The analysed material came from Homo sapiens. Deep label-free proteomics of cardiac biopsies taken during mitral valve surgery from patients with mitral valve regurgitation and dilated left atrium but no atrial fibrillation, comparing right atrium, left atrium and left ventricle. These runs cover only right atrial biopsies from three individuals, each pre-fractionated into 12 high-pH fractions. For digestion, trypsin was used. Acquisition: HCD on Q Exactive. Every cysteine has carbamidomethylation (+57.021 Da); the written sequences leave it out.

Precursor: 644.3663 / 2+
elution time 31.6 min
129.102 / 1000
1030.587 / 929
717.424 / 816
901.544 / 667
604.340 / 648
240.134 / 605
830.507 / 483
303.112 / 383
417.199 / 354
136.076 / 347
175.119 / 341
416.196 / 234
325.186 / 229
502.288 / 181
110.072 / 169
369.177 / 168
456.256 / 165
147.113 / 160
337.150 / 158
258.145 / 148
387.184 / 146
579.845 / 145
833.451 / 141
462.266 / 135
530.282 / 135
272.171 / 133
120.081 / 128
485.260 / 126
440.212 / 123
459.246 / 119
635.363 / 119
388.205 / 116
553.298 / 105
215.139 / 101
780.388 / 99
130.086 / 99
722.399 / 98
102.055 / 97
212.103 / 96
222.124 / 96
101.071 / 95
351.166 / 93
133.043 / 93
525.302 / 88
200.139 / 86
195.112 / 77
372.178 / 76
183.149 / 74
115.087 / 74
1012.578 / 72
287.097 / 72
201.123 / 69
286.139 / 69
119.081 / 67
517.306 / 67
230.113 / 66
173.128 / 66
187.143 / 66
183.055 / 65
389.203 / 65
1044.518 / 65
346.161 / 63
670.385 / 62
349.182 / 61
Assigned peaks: 175.119 [y_1 +R]; 517.306 [y_4 +QLT]; 604.340 [y_5 +S]; 717.424 [y_6 +I]; 830.507 [y_7 +L]; 901.544 [y_8 +A]; 1030.587 [y_9 +E]; 579.845 [y_10^2 +K]; 258.145 [b_2 +EK]; 387.184 [b_3 +E]; 240.134 [b_2-18]; 369.177 [b_3-18]; 440.212 [b_4-18]; 553.298 [b_5-18]; 102.055 [a_1]; 635.363 [parent-18^2]; 173.128 [IS-28 internal]; 187.143 [LT-28 internal]; 201.123 [IS internal]; 215.139 [LT internal]; 101.071 [Q immonium]
Best hit: EKEALISQLTR (prob. 0.99)
Mods: none | Chemical formula: C55H98N16O19 | Calculated mass: 1286.7194 Da | Precursor mass error: -1.1 ppm | Explained intensity: 49% | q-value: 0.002 | Neutral mass: 1286.718 Da | Residues the ladder does not order: Q8-T10